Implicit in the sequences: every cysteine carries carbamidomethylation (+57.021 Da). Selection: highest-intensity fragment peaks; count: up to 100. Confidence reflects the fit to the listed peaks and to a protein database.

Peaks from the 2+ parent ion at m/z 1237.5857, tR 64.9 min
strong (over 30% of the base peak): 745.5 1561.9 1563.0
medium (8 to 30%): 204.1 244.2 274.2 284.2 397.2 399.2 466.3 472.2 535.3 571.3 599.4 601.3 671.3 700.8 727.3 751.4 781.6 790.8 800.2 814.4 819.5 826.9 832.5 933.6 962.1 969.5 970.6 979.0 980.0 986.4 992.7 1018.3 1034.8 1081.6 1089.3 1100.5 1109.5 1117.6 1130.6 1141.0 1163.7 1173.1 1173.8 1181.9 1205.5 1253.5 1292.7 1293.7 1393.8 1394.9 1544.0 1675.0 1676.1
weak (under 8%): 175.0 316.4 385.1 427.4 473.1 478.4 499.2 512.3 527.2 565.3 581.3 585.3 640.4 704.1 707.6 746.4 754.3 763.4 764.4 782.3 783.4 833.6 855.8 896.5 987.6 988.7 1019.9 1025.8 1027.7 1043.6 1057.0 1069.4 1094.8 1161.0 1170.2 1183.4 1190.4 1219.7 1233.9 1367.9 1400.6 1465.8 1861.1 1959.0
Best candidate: DQADSPGELPATEETTSPISSVSR
Match confidence: firm
Alternatives: none found
Formula: C101H164N28O44; Monoisotopic mass: 2473.1456 Da; Precursor mass error: +4.5 ppm; Explained intensity: 39%; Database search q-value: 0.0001; Protein match: Endonuclease IV APN (TGME49_288680, S8EZS4); Location: 227-250; Taxon: Toxoplasma gondii; Order not fixed by the main ion series: D1-Q2, A3-P6, P10-A11, E14-T15, P18-I19, S20-R24
Ions assigned: b2 = 244.2; b5-H2O = 499.2; y5 = 535.3; b7 = 671.3; y7 = 745.5; y7 isotope = 746.4; y15^2 = 781.6; b8-H2O = 782.3; y8 = 832.5; y8 isotope = 833.6; b9-NH3 = 896.5; y9 = 933.6; b11 = 1081.6; y11 = 1163.7; y12 = 1292.7; y12 isotope = 1293.7; y13 = 1393.8; y13 isotope = 1394.9; y15 = 1561.9; y15 isotope = 1563.0; y16 = 1675.0; y16 isotope = 1676.1; y18 = 1861.1

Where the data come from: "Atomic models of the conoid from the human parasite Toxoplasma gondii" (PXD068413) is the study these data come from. Sample from Toxoplasma gondii. Digestion: trypsin. The peptides were measured on Orbitrap Eclipse. Expect fragment mass errors of up to 0.5 m/z.